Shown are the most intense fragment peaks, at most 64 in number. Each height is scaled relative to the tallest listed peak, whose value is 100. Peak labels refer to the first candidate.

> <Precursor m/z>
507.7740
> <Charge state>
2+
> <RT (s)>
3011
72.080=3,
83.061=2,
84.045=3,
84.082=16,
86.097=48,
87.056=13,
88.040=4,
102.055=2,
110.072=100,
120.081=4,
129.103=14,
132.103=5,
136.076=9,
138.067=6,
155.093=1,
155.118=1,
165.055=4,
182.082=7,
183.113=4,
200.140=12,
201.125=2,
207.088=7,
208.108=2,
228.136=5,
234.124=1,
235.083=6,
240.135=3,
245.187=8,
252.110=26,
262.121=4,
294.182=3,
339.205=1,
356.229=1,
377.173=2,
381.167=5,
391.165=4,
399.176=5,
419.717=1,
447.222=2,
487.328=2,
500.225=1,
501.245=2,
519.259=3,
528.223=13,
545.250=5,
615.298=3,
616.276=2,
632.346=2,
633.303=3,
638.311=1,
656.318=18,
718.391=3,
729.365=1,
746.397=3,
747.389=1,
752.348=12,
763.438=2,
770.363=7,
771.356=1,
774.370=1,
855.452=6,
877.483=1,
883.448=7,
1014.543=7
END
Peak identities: imm(E-H2O) = 84.045; imm(K-NH3) = 84.082; imm(L/I) = 86.097; imm(N) = 87.056; imm(E) = 102.055; imm(H) = 110.072; imm(F) = 120.081; y1 = 132.103; internal-NL-CO = 200.140; internal-NL = 228.136; internal-NF-CO = 234.124; b2-NH3 = 235.083; y2 = 245.187; b2 = 252.110; internal-NF = 262.121; internal-KNL = 356.229; b6-NH3 2+ = 377.173; b3-H2O = 381.167; internal-NFE = 391.165; b3 = 399.176; y4 = 487.328; a4 = 500.225; internal-NFEK = 519.259; b4 = 528.223; b5-H2O = 638.311; b5 = 656.318; b6-H2O = 752.348; y6 = 763.438; b6 = 770.363; a7 = 855.452; y7 = 877.483; b7 = 883.448; precursor = 1014.543
Candidate sequences:
* HNFEKNLL	near certain, 99%
Modifications: none; Formula: C46H71N13O13; Theoretical neutral mass: 1013.5294 Da; Error: +4.0 ppm; Bond coverage: 7 of 7; Organism: Homo sapiens; Order not fixed by the main ion series: none

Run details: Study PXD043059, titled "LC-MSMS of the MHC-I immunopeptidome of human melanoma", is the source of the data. The sample was obtained from Homo sapiens. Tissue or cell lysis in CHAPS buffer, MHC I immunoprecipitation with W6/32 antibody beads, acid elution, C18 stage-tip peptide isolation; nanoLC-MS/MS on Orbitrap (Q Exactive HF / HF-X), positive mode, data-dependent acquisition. Sample conditions: extract: MHC class I immunoprecipitated peptides. The workflow contained no protease digestion step.